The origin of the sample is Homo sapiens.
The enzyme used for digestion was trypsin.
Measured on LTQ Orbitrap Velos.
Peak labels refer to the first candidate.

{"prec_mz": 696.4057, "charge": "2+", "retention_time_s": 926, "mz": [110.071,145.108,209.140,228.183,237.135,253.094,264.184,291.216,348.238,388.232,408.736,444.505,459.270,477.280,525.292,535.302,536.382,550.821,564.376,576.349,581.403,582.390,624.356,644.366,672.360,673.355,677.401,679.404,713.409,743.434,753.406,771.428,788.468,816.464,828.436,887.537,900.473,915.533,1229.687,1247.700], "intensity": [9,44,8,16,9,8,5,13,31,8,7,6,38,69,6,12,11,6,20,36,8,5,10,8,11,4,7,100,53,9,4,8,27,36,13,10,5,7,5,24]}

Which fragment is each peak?
y(1) +K(itraq4) = 291.22, y(2) +G = 348.24, y(3) +E = 477.28, y(4) +V = 576.35, y(5) +H = 713.41, y(6) +D = 828.44, y(7)^2 +K(itraq4) = 550.82, b(2) +(itraq4)-FK(itraq4) = 564.38, b(3) +D = 679.40, b(4) +H = 816.46, b(4)^2 = 408.74, b(5) +V = 915.53, y(3)-H2O = 459.27, a(1) = 264.18, a(2) = 536.38, a(4) = 788.47, a(5) = 887.54, int HV-CO = 209.14, int HV = 237.14, int DH = 253.09, int K(itraq4)D = 388.23, int K(itraq4)DH = 525.29, int K(itraq4)DHV = 624.36, immonium H = 110.07, whole tag = 145.11

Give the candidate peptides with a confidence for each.
- (itraq4)-FK(itraq4)DHVEGK(itraq4) - 0.99

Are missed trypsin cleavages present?
1 missed: after K2.

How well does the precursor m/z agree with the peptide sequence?
theoretical_mz=696.4040; error=+2.5 ppm.